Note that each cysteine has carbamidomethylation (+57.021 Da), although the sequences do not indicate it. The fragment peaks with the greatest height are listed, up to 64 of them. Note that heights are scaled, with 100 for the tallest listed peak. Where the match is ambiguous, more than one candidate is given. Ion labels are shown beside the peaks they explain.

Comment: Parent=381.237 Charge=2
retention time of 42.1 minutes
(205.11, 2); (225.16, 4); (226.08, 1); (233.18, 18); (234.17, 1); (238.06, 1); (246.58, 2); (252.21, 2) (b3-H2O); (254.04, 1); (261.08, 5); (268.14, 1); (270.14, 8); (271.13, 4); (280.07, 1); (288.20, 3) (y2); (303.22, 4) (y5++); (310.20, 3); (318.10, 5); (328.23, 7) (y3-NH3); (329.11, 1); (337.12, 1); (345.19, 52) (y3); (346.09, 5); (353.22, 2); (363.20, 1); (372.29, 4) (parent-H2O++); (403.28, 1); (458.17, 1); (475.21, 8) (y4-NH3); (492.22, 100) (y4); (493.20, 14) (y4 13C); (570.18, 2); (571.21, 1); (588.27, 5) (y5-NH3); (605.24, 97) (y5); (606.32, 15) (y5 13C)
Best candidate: GVLFGLR
Estimated probability: 99%
PTMs: none
Elemental formula: C36H60N10O8
Matched intensity: 81%
Cleavages seen: 4 of 6
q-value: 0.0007
Species: Bacillus subtilis
Precursor neutral mass: 760.459 Da

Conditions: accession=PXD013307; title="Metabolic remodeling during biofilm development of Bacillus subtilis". The sample was obtained from Bacillus subtilis subsp. subtilis NCIB 3610 = ATCC 6051 = DSM 10. Experimental condition: strain: NCIB 3610; material: pellicle biofilm cells; time: 28 h. Cleaved with trypsin. Which fragmentation method? HCD. The fragment scans are low resolution (about ±0.5 m/z).